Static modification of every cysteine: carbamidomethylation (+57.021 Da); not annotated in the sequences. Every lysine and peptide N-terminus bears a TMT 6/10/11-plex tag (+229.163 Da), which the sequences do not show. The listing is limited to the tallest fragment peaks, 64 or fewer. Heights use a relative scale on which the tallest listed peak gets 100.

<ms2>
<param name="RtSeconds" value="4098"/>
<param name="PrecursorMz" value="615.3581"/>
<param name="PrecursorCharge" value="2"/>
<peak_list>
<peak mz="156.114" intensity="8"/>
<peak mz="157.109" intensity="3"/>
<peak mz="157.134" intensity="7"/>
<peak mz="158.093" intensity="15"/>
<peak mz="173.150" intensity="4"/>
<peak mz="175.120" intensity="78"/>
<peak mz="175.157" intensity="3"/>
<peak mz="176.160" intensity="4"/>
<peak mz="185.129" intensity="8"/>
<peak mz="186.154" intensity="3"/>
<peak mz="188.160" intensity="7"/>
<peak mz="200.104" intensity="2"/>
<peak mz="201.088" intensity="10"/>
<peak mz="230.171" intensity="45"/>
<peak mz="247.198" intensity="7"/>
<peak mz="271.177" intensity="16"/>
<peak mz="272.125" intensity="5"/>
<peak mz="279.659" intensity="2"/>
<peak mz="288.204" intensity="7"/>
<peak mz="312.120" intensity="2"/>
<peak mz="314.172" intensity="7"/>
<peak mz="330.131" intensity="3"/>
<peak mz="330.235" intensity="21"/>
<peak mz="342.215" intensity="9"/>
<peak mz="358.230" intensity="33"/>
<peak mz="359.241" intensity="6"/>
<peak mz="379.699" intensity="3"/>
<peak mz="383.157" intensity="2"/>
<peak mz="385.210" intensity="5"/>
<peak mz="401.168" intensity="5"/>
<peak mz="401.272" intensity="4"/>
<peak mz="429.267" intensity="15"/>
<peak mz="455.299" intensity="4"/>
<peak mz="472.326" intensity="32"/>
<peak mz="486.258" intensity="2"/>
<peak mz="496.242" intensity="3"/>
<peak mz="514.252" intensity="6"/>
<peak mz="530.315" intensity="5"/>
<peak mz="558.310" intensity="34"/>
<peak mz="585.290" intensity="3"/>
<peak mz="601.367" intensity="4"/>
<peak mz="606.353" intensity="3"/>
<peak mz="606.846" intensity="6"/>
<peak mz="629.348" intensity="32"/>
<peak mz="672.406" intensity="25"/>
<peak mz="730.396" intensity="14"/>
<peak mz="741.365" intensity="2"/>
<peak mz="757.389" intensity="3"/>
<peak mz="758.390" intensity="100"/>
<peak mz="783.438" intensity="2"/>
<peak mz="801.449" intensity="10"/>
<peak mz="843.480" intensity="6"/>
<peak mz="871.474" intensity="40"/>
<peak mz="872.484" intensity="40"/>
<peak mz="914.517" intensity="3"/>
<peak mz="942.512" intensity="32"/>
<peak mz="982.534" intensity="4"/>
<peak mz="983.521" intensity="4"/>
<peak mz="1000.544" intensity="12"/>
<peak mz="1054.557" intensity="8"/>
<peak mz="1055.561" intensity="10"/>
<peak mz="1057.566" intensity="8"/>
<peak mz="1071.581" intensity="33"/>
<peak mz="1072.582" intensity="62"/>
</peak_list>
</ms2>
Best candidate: QAEAELALR
Conf.: very strong
Also possible: none in contention
Formula: C50[13C]4H93N14[15N]O17
Precursor mass error: +3.1 ppm
Cleavages seen: 8 of 8
Protein match: Plectin (Plec, Q9QXS1)
Order taken from the database: none
Peak assignments:
  157.109 y1-H2O
  157.134 int(LA-CO)
  158.093 y1-NH3
  175.120 y1
  185.129 int(LA)
  201.088 int(AE)
  230.171 tag ion
  271.177 y2-NH3
  272.125 int(AEA)
  288.204 y2
  312.120 int(EAE-H2O)
  314.172 int(AEL)
  330.131 int(EAE)
  330.235 a1
  342.215 y3-NH3
  358.230 b1
  359.241 y3
  385.210 int(AELA)
  401.168 int(AEAE)
  401.272 a2
  429.267 b2
  455.299 y4-NH3
  472.326 y4
  530.315 a3
  558.310 b3
  601.367 y5
  606.353 parent-H2O++
  606.846 parent-NH3++
  629.348 b4
  672.406 y6
  730.396 a5
  741.365 b5-NH3
  758.390 b5
  783.438 y7-H2O
  801.449 y7
  843.480 a6
  871.474 b6
  872.484 y8
  914.517 a7
  942.512 b7

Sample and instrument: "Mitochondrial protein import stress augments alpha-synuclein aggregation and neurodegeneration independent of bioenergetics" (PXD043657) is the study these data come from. The analysed material came from Mus musculus. Recorded for this sample: material: spinal cord, Triton X-100 insoluble fraction; extract: 0.5% Triton X-100 insoluble fraction. Cleaved with trypsin. Mass spectrometer used: Orbitrap Fusion Lumos.